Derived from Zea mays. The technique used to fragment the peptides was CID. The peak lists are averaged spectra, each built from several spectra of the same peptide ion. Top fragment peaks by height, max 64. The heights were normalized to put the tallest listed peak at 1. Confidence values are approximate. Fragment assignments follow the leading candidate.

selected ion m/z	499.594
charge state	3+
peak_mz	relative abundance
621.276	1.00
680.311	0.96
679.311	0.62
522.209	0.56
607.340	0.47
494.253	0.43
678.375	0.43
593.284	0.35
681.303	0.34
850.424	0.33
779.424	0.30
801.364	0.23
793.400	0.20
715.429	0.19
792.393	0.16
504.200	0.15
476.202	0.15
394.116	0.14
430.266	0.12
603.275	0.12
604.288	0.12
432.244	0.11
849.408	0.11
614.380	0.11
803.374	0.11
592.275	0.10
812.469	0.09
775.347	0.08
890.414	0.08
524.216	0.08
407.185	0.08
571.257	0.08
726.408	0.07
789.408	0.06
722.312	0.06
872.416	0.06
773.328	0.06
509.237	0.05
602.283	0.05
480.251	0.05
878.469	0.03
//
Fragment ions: y4 at 494.253 | y5 +I at 607.340 | y6 +A at 678.375 | y7 +T at 779.424 | b3 +KDY at 407.185 | b4 +D at 522.209 | b5 +V at 621.276 | b8 +PTA at 890.414 | y4-CH4SO at 430.266 | y6-CH4SO at 614.380 | y7-CH4SO at 715.429 | y8-CH4SO at 812.469 | b4-H2O at 504.200 | b5-H2O at 603.275 | b7-H2O at 801.364 | b8-H2O at 872.416 | a5 at 593.284 | int DYD at 394.116
Top candidate: KDYDVPTAISLM(ox)K
Chance of being right: 99%
Modified residues: oxidation on M12; Molecular formula: C66H109N15O22S; Bond coverage: 7 of 12; Order taken from the database: K1-Y3, S10-K13